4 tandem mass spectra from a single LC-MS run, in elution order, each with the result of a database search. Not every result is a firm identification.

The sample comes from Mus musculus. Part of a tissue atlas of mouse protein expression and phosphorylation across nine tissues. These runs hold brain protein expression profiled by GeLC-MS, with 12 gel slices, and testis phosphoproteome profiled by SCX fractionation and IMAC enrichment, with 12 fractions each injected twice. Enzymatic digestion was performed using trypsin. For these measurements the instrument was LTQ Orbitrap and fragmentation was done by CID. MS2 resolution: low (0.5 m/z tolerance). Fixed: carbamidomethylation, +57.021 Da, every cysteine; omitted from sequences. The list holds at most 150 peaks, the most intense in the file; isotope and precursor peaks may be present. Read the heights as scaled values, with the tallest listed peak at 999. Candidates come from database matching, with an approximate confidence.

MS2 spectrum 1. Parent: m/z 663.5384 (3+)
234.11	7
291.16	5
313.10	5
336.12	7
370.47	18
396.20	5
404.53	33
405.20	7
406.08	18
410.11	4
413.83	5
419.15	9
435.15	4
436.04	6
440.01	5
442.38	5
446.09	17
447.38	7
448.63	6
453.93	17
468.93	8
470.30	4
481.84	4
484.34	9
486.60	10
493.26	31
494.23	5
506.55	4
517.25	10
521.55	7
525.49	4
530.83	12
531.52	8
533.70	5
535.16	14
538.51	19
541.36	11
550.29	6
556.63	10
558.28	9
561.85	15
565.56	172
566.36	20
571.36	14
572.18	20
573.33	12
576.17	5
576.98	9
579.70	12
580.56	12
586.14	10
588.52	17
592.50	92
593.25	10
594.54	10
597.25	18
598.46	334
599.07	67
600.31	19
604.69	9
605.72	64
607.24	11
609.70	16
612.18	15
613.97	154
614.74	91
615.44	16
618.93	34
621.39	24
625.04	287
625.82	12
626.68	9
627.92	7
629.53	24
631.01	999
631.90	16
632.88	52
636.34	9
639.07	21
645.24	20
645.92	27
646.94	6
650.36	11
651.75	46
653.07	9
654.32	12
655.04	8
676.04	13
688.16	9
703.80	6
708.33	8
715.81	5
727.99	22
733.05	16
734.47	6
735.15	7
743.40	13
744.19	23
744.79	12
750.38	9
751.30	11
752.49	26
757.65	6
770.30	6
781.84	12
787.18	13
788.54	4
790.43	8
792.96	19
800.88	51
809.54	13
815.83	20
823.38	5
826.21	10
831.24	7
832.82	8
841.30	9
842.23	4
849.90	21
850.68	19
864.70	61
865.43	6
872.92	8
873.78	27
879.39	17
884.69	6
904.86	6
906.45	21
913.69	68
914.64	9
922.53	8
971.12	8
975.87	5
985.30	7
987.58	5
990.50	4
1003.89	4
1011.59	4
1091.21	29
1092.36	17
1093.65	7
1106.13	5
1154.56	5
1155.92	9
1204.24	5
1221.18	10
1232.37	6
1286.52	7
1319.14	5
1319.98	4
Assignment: no peptide assigned
Observed mass: 1987.593 Da

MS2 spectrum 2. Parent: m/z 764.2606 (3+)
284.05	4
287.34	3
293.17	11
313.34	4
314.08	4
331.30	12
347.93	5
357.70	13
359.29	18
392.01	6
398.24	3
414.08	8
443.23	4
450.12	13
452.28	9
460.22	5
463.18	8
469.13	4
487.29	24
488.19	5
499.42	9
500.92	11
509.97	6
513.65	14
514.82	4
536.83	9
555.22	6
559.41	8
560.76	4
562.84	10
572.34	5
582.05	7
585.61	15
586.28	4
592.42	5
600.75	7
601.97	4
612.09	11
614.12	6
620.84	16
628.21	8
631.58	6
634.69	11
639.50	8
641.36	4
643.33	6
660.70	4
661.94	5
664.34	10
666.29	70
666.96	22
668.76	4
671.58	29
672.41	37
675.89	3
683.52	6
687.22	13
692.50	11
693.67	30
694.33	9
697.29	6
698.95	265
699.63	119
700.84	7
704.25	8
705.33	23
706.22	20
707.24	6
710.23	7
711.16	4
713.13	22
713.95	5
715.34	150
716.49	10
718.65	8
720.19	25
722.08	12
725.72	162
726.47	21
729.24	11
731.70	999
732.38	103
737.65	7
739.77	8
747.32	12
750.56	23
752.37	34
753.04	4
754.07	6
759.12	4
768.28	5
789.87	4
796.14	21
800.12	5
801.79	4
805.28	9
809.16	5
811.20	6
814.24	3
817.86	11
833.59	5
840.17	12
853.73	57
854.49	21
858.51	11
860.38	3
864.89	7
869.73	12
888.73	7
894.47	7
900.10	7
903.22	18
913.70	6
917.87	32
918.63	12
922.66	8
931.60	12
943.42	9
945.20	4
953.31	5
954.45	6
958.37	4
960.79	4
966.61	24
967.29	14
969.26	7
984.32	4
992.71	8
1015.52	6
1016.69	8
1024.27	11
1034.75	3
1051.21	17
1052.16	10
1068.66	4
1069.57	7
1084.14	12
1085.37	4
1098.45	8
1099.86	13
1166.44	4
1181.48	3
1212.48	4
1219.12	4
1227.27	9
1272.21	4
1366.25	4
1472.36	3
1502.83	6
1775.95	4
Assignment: RS(ph)GRQESDEDS(ph)DS(ph)DQPSR (prob. 45%); or RSGRQES(ph)DEDS(ph)DS(ph)DQPSR (prob. 30%); or RS(ph)GRQES(ph)DEDSDS(ph)DQPSR (prob. 5%)
Positional isomers that this scan does not fully resolve.
Observed mass: 2289.760 Da
Fragment matches under the best match: 487.29 (y4); 488.19 (y4 M+1); 713.13 (b12-H3PO4^2); 731.70 (parent-H3PO4^3); 752.37 (y6-NH3); 796.14 (b13-H3PO4^2); 853.73 (b14-H3PO4^2); 917.87 (b15-H3PO4^2)

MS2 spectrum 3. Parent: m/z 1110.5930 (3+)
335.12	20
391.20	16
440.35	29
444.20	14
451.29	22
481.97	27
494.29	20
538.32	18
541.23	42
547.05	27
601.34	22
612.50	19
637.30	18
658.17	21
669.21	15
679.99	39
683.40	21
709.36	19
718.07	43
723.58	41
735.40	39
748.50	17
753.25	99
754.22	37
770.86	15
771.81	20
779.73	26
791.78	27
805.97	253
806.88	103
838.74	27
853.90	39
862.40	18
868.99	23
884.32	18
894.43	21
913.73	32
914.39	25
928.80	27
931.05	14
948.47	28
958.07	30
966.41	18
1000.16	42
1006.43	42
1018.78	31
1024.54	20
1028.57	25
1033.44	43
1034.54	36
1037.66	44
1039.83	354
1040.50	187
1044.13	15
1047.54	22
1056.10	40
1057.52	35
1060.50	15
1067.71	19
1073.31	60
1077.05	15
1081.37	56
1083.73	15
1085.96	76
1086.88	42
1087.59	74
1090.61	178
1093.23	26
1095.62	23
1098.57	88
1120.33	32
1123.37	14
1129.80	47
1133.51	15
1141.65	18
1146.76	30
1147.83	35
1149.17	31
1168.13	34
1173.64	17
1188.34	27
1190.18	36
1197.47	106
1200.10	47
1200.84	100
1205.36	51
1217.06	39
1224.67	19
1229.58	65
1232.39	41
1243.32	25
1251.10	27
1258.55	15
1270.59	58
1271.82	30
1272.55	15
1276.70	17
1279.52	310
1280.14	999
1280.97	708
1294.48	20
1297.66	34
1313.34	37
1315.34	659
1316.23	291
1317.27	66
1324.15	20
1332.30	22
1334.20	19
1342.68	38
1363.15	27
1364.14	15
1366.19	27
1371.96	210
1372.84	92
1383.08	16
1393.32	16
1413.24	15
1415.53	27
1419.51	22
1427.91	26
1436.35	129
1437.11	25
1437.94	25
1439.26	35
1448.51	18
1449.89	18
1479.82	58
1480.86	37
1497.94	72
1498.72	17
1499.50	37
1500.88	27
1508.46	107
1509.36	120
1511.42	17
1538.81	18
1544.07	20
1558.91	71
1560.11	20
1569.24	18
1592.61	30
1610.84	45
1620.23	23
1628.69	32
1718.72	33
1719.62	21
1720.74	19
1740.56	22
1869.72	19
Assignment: VLTGSELAPAVFFKEEPPRPLQNNFIVGMK isolated at M+1 (prob. 85%)
Observed mass: 3328.757 Da (M+1 peak)
Order not fixed by the main ion series: V1-L2, P9-E16, P17-V27, G28-K30
Fragment matches: 335.12 (y3); 440.35 (b5-H2O); 753.25 (b8-H2O); 754.22 (b8-H2O M+1); 805.97 (y14^2); 1039.83 (y28^3); 1280.14 (y22^2); 1315.34 (y23^2); 1371.96 (y24^2); 1436.35 (y25^2); 1479.82 (y26^2); 1497.94 (b27^2); 1508.46 (y27^2); 1558.91 (y28^2); 1610.84 (y14)

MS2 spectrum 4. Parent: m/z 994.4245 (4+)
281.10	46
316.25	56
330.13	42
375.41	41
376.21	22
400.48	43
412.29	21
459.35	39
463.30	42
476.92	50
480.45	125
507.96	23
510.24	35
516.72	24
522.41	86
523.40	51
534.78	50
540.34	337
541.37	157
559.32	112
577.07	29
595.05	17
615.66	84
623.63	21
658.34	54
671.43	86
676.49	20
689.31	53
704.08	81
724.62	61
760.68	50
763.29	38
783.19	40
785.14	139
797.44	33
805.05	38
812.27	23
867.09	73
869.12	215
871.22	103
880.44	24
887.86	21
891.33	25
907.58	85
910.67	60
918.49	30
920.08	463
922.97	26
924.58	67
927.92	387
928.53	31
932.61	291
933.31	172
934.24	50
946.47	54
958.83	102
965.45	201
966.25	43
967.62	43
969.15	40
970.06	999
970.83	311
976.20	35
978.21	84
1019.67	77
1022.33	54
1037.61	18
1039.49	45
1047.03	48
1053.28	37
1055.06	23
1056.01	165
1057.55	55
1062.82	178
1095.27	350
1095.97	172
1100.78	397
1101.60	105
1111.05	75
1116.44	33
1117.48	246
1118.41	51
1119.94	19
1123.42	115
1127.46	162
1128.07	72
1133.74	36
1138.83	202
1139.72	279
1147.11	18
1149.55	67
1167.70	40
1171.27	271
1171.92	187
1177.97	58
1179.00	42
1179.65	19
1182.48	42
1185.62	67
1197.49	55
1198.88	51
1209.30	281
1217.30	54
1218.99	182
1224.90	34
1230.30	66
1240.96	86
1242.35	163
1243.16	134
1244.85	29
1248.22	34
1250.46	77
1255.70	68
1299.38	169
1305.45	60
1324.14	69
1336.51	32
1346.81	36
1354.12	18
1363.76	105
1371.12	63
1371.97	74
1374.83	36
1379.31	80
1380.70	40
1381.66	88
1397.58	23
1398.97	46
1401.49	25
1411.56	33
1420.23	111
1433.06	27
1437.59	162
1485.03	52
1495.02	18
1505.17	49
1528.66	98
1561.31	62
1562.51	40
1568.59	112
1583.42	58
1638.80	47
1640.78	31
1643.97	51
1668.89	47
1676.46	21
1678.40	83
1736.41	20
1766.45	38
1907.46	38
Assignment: FTVDLDS(ph)DEDFSGLDEKDEDEDFLPLDAT(ph)PPKAK isolated at M+1 (prob. 75%); or FTVDLDSDEDFS(ph)GLDEKDEDEDFLPLDAT(ph)PPKAK isolated at M+1 (prob. 15%); or FT(ph)VDLDSDEDFSGLDEKDEDEDFLPLDAT(ph)PPKAK isolated at M+1 (prob. 10%)
Positional isomers that this scan does not fully resolve.
Observed mass: 3973.669 Da (M+1 peak)
Fragment matches under the best match: 330.13 (b3-H2O); 463.30 (b4); 522.41 (y5-H2O); 540.34 (y5); 541.37 (y5 M+1); 559.32 (y10^2 or b5-NH3); 785.14 (y20^3); 869.12 (y15^2 or b15^2); 907.58 (y8); 920.08 (y24^3); 933.31 (b16^2 or y16^2); 970.06 (parent-H3PO4^4); 1019.67 (y10-H3PO4); 1095.27 (y28^3); 1117.48 (y10); 1118.41 (y10 M+1); 1171.27 (y30^3); 1217.30 (b10); 1299.38 (b22^2); 1363.76 (b23-H2O^2); 1379.31 (y24^2); 1420.23 (b24-H2O^2); 1668.89 (b29-H3PO4^2)